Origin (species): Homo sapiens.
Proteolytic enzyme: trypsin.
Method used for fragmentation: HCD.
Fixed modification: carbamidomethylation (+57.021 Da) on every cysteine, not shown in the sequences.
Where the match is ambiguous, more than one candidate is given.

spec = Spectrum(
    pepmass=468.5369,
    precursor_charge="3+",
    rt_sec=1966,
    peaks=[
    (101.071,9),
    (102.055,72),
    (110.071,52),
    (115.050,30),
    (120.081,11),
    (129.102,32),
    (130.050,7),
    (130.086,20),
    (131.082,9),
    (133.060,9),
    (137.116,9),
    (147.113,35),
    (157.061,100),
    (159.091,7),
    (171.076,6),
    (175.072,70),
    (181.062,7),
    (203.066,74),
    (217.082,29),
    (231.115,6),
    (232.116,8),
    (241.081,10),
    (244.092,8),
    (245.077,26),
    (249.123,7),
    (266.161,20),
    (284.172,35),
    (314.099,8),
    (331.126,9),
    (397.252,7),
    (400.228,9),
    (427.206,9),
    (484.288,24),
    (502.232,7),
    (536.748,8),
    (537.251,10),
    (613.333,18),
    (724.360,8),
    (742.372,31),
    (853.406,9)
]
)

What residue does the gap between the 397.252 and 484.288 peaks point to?
The two peaks differ by 87.036; this matches serine (S), residue mass 87.032.

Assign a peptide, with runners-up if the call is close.
SDESDQQ(deam)ESLHK
Est. probability: 98%
Runners-up: none

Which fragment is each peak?
101.07,Imm-Q
102.06,Imm-E
110.07,Imm-H
129.10,y1-H2O
130.09,y1-NH3
147.11,y1
175.07,a2
203.07,b2
217.08,internal-ES
244.09,internal-DQ
245.08,internal-DE
266.16,y2-H2O
284.17,y2
314.10,b3-H2O
331.13,internal-SDQ
397.25,y3
427.21,y7-NH3++
484.29,y4
536.75,y9++
537.25,y9++ isotope
613.33,y5
724.36,y6-H2O
742.37,y6
853.41,y7-NH3

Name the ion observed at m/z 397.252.
The signal at m/z 397.252 is annotated y3: the last 3 residues (LHK), charge 1+.